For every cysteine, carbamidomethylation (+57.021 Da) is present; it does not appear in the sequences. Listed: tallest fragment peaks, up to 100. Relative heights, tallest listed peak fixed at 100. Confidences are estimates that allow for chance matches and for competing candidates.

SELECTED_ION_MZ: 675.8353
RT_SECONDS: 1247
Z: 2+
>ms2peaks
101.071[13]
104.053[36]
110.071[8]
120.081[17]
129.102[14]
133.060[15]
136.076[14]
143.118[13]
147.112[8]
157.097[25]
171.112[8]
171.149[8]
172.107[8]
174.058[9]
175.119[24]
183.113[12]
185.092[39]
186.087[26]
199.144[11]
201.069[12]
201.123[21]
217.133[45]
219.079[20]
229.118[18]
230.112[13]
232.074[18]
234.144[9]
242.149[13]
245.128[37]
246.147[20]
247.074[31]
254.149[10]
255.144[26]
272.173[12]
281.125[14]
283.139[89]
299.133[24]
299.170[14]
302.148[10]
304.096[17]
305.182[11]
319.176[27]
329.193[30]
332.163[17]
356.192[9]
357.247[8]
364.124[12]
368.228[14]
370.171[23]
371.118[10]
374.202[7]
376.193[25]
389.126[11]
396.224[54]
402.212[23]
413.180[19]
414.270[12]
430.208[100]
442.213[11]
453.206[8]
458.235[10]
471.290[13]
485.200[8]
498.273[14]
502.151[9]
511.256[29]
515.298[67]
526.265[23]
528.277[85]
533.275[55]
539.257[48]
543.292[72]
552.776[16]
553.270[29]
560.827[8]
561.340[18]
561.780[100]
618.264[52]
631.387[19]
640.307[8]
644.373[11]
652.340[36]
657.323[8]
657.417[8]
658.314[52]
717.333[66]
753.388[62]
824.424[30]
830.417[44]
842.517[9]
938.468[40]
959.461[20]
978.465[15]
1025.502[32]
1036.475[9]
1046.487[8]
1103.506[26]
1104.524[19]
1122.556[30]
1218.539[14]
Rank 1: LDPSNATLYSNR
Conf.: 0.99
PTMs: none; Calculated monoisotopic mass: 1349.6575 Da; Observed mass: 1349.656 Da; Residues the ladder does not order: L1-D2, S10-N11
Peak annotations: 136.076 imm Y; 175.119 y1; 201.123 a2; 229.118 b2; 281.125 internal-PSN-H2O; 299.133 internal-PSN; 370.171 internal-PSNA; 376.193 y3; 539.257 y4; 552.776 y10-H2O++; 553.270 y10-NH3++; 561.780 y10++; 652.340 y5; 753.388 y6; 824.424 y7; 938.468 y8; 1025.502 y9; 1122.556 y10

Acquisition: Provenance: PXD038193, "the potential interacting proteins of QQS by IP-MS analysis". The sample derives from Arabidopsis thaliana. The sample: material: anthers; time: flower stage 12-15; genotype: QQS overexpression (35S:QQS-GFP); extract: anti-GFP immunoprecipitation. Digest: trypsin. These are HCD spectra acquired on LTQ.